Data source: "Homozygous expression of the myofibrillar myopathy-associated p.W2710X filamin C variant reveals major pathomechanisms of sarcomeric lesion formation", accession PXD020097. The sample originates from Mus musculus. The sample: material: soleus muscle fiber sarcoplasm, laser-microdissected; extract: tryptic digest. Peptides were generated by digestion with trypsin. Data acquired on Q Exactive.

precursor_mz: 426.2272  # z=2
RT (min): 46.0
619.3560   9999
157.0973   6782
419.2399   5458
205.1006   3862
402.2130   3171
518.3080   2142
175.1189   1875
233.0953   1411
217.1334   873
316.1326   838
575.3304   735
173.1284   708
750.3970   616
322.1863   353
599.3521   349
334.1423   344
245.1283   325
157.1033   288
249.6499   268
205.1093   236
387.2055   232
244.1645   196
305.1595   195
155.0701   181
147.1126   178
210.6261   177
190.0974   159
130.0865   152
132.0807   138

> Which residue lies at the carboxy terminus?
R (arginine).

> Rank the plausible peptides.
{"TMTVPFR": "very high, 99%"}

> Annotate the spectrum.
175.1189 y1, 205.1006 a2, 217.1334 int PF-CO, 233.0953 b2, 245.1283 int PF, 305.1595 y2-NH3, 316.1326 b3-H2O, 322.1863 y2, 334.1423 b3, 402.2130 y3-NH3, 419.2399 y3, 518.3080 y4, 619.3560 y5, 750.3970 y6

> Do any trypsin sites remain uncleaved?
Zero.